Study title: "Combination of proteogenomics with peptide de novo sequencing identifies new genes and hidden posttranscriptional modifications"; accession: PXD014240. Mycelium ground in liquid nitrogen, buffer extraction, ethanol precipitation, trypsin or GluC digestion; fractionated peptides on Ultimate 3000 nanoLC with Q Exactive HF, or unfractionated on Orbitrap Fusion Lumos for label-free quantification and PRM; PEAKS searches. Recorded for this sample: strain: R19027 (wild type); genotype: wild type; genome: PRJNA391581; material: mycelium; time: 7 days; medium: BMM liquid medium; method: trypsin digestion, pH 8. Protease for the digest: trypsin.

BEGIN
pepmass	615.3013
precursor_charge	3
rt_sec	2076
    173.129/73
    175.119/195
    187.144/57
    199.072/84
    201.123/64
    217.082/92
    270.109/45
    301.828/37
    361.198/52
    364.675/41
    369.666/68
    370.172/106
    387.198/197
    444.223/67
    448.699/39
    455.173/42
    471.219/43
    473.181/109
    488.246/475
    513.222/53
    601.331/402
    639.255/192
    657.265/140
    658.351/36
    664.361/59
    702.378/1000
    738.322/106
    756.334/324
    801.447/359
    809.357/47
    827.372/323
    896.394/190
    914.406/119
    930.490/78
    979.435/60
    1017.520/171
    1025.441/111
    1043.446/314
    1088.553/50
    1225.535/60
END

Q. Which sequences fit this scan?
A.
  HSM[Oxidation]TPSVASEVTITPDR - 99%

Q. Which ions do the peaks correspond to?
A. 173.13: int VT-CO, 175.12: y1, 199.07: int SE-H2O, 201.12: int VT, 217.08: int SE, 369.67: b7-H2O++, 370.17: y3-NH3, 387.20: y3, 448.70: b9-H2O++, 455.17: b4-H2O, 471.22: y4-NH3, 473.18: b4, 488.25: y4, 513.22: b10-H2O++, 601.33: y5, 639.26: b6-H2O, 657.27: b6, 702.38: y6, 738.32: b7-H2O, 756.33: b7, 801.45: y7, 809.36: b8-H2O, 827.37: b8, 896.39: b9-H2O, 914.41: b9, 930.49: y8, 1017.52: y9, 1025.44: b10-H2O, 1043.45: b10, 1088.55: y10

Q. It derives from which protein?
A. MFS transporter (SMACR_05295, A0A8S8ZI78), residues 173 to 189.

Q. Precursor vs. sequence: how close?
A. m/z (calc) = 615.3000; error = +2.1 ppm.

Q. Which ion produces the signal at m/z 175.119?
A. m/z 175.119 is identified as y1, representing the last residue (R), charge 1+.